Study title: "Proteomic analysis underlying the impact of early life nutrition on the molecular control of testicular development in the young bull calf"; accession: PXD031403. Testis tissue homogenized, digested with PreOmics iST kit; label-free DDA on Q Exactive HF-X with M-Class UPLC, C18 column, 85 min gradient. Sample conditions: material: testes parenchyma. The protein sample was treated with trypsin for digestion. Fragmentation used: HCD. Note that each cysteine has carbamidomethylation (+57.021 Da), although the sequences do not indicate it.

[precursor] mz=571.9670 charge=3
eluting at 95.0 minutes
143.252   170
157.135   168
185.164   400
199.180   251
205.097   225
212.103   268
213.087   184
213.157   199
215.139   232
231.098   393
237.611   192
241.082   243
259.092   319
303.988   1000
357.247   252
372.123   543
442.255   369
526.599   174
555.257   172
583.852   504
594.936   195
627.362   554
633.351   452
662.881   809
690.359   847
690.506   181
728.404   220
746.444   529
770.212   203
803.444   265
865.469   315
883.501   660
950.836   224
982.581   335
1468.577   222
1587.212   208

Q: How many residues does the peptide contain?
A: 16 residues.

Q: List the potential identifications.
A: {"EEMASALVHILQSTGK": 0.99}

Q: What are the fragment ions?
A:
231.098,a2+
241.082,b2-H2O+
259.092,b2+
372.123,b3-H2O+
442.255,y8++
583.852,y11++
627.362,y12++
633.351,y6+
662.881,y13++
728.404,y14++
746.444,y7+
883.501,y8+
982.581,y9+